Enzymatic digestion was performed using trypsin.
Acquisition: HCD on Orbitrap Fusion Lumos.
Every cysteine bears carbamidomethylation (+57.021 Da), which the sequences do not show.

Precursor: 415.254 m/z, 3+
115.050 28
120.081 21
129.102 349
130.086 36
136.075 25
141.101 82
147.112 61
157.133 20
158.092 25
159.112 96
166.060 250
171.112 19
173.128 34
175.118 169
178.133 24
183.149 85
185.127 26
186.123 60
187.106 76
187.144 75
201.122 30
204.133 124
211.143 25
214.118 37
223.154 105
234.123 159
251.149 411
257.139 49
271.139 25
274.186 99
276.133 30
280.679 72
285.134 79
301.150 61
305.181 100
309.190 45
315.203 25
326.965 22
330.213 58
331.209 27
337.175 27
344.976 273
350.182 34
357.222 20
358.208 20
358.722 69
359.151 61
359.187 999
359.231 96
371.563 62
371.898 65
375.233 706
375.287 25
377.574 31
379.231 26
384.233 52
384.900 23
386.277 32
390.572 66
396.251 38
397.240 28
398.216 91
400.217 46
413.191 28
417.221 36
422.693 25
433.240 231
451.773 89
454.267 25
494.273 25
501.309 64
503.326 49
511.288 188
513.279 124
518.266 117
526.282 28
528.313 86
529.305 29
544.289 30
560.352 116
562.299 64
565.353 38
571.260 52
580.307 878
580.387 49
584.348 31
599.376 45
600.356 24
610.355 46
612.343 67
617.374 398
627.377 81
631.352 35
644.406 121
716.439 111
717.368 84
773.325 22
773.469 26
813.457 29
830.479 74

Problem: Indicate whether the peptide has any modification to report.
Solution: Yes, it carries a diglycine remnant of ubiquitin on K7.

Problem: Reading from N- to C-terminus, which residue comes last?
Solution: Arginine, written R.

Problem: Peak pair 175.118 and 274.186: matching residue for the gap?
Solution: Gap of 99.068 observed, consistent with residue mass 99.068 for valine (V).

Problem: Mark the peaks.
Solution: 158.092 [y1-NH3+] | 175.118 [y1+] | 211.143 [b2-NH3+] | 274.186 [y2+] | 301.150 [internal SVN] | 309.190 [y4++] | 315.203 [b3+] | 357.222 [y3-H2O+] | 358.208 [y3-NH3+] | 358.722 [y5++] | 375.233 [y3+] | 397.240 [b4-NH3+] | 400.217 [internal VSVN] | 511.288 [b5-NH3+] | 528.313 [b5+] | 610.355 [b6-NH3+] | 617.374 [y4+] | 627.377 [b6+] | 716.439 [y5+] | 813.457 [y6-NH3+] | 830.479 [y6+]

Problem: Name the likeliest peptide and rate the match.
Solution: KVSVNVK[+114.0429]TVR (firm)
Likely co-fragmented peptide: IHFGATGK, charge 2, m/z 415.73; its peaks: 147.112 [y1+] | 204.133 [y2+] | 251.149 [b2+] | 305.181 [y3+] | 398.216 [b3+] | 433.240 [y5+] | 580.307 [y6+] | 717.368 [y7+]